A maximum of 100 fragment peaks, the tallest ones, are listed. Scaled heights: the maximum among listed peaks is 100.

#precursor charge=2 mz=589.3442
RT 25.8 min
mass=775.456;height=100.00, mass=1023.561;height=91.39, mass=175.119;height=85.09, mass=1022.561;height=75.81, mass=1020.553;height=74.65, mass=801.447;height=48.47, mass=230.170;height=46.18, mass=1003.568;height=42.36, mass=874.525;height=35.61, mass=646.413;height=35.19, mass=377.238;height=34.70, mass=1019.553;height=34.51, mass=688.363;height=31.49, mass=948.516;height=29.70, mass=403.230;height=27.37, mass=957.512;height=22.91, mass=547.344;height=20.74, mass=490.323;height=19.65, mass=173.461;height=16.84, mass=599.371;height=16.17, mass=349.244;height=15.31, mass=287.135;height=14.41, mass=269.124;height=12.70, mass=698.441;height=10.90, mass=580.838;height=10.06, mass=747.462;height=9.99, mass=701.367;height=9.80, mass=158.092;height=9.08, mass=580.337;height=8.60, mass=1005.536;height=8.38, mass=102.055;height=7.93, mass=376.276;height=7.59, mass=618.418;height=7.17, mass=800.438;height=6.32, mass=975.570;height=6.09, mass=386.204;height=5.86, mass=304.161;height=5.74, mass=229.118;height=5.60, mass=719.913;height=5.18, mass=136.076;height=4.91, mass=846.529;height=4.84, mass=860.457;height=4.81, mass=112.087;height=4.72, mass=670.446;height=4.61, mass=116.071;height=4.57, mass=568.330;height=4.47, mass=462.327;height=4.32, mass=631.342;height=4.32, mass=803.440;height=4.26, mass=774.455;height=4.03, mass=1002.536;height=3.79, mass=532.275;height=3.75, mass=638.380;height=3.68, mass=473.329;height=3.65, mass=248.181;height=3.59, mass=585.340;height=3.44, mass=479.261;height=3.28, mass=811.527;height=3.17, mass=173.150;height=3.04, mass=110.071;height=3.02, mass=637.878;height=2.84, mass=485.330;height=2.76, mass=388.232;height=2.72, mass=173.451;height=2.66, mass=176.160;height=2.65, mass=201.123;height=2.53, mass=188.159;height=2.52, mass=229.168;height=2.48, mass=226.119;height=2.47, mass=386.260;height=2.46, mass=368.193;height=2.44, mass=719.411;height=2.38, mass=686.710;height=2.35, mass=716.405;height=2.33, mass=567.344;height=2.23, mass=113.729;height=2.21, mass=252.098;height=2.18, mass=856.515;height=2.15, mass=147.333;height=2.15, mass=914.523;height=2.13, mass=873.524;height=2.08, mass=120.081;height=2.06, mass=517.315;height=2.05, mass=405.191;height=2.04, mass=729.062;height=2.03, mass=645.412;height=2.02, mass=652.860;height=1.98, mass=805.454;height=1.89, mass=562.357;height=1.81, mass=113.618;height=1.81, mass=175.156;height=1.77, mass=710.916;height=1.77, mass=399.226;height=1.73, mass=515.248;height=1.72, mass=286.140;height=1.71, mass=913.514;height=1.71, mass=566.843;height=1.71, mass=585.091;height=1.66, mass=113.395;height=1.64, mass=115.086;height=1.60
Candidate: (+229.16)-FLGVEVER (99%)
PTMs: a TMT 6/10/11-plex tag on the N-terminus
Formula: C51[13C]4H89N12[15N]O15
Bonds covered: 7 of 7
Taxon: Homo sapiens
Precursor neutral mass: 1176.674 Da
Residues whose order the peaks leave open: none
Fragment annotation:
  102.055 immonium E
  112.087 immonium R-NH3
  120.081 immonium F
  158.092 y1-NH3+
  175.119 y1+
  201.123 internal VE-CO
  229.118 internal VE
  230.170 intact tag
  286.140 internal GVE
  287.135 y2-NH3+
  304.161 y2+
  349.244 a1+
  377.238 b1+
  386.204 y3-NH3+
  399.226 internal LGVE
  403.230 y3+
  462.327 a2+
  490.323 b2+
  515.248 y4-NH3+
  532.275 y4+
  547.344 b3+
  580.337 prec-H2O++
  580.838 prec-H2O++ isotope
  618.418 a4+
  631.342 y5+
  646.413 b4+
  688.363 y6+
  747.462 a5+
  775.456 b5+
  801.447 y7+
  846.529 a6+
  856.515 b6-H2O+
  874.525 b6+
  975.570 a7+
  1003.568 b7+

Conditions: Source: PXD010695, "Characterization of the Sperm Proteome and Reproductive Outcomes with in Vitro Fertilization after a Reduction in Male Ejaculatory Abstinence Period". The sample was prepared from Homo sapiens. Experimental condition: material: sperm from semen; clinical group: normal. Enzymatic digestion was performed using trypsin. Instrument: Orbitrap Fusion (fragmentation by HCD).